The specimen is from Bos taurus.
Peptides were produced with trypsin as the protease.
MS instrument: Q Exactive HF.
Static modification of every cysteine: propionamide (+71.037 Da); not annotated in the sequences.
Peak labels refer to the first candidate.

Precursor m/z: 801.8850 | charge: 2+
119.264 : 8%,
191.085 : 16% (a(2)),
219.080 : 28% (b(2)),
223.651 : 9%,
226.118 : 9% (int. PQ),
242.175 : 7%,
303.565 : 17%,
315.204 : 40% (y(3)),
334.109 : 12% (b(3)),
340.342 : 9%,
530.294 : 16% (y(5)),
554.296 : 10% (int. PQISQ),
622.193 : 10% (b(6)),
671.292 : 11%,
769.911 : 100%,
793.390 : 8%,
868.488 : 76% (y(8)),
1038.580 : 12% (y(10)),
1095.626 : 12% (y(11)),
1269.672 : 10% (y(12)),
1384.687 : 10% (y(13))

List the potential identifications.
#1 M[Oxidation]ADCGGLPQISQPAK (prob. 99%)

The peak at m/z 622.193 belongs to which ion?
It is b(6) at m/z 622.193: the first 6 residues (MADCGG), charge 1+.

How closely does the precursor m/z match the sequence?
The m/z calculates to 801.8844, so the error is +0.8 ppm.